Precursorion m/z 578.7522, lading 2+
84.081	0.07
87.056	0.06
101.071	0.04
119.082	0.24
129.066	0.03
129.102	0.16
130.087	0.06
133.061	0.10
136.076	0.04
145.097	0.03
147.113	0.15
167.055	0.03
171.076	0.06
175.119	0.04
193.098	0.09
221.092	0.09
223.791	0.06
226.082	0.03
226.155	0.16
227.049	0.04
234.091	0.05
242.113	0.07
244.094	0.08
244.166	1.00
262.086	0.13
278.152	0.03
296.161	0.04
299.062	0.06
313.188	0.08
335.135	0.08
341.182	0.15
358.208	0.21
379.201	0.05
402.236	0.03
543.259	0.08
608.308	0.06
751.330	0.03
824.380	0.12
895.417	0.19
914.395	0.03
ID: TC(+57.02)ATDTQTMK
Confidence: very high, 99%
Close rivals: none
Modified residues: carbamidomethylation on C2; Molecular formula: C44H77N13O19S2; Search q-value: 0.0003; Protein match: Guanine nucleotide-binding protein alpha-1 subunit (GPA1, P08539)
Peak labels: 147.113 y1; 278.152 y2; 379.201 y3; 608.308 y5; 824.380 y7; 895.417 y8; 262.086 b2; 129.102 y1-H2O; 130.087 y1-NH3; 234.091 a2; 84.081 immonium K-NH3; 101.071 immonium Q

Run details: The study covers Chlamydomonas reinhardtii and Saccharomyces cerevisiae. Sample conditions: material: cell lysate; medium: full medium with 2% glucose; extract: GFP-Trap co-immunoprecipitation, on-bead tryptic digest. Peptides were produced with trypsin as the protease. The mass spectrometer used for acquisition was Q Exactive HF. Note that fragments of known charge are reported as if singly charged.